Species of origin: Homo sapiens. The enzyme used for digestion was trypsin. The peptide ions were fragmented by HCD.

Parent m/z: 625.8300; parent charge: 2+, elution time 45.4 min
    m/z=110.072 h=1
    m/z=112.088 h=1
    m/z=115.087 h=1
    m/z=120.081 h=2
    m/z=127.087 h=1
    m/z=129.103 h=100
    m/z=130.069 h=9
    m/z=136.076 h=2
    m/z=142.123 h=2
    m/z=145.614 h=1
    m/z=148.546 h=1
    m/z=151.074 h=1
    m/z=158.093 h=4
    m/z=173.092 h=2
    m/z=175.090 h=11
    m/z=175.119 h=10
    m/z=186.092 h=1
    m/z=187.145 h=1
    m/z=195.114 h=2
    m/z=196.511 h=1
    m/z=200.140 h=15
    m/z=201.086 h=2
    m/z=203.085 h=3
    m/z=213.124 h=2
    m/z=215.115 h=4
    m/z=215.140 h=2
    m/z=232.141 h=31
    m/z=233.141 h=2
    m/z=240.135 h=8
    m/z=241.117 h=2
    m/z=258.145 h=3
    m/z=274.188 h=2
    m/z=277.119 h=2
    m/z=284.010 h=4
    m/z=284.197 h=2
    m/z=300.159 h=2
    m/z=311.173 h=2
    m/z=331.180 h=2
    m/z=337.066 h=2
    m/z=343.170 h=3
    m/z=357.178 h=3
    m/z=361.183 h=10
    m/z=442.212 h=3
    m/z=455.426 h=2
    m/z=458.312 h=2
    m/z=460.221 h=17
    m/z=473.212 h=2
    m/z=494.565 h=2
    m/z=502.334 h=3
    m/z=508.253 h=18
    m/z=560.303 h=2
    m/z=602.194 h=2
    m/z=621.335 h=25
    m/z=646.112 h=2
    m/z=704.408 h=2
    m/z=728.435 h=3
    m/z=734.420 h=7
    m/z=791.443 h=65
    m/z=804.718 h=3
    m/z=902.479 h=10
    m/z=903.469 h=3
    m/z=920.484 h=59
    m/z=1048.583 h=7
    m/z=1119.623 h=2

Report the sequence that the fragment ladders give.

A neutral mass of 1249.645 Da follows from the precursor at m/z 625.8300 with charge 2+.

y series, read from the C-terminus, beginning at water plus a proton (19.018):
y1 175.119: +156.101 = R
y2 232.141: +57.022 = G
y3 361.183: +129.042 = E
y4 508.253: +147.070 = F
y5 621.335: +113.082 = L/I
y6 734.420: +113.085 = L/I
y7 791.443: +57.023 = G
y8 920.484: +129.041 = E
y9 1048.583: +128.099 = K
y10 1119.623: +71.040 = A
Delta (MH+ - last y): 131.03 = M

The b-ion series, read from the N-terminus, with a start of 1.007 (one proton):
b2 203.085: +202.078 = a gap, perhaps A + M, or D + S, or T + T
b3 331.180: +128.095 = K
b4 460.221: +129.041 = E

Matched peptide: MAKEGLLFEGR. Calculated mass: 1249.649 Da. Caveat: nothing in these steps tells L from I.

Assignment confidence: 90%
Explained peaks: 175.119: y(1); 232.141: y(2); 361.183: y(3); 508.253: y(4); 621.335: y(5); 311.173: y(5)^2+; 734.420: y(6); 791.443: y(7); 920.484: y(8); 1048.583: y(9); 1119.623: y(10); 203.085: b(2); 331.180: b(3); 460.221: b(4); 158.093: y(1)-NH3; 215.115: y(2)-NH3; 343.170: y(3)-H2O; 902.479: y(8)-H2O; 903.469: y(8)-NH3; 442.212: b(4)-H2O; 175.090: a(2); 200.140: internal-AK; 240.135: internal-KE-H2O; 258.145: internal-KE; 277.119: internal-FE; 284.197: internal-GLL; 112.088: imm. R-NH3; 120.081: imm. F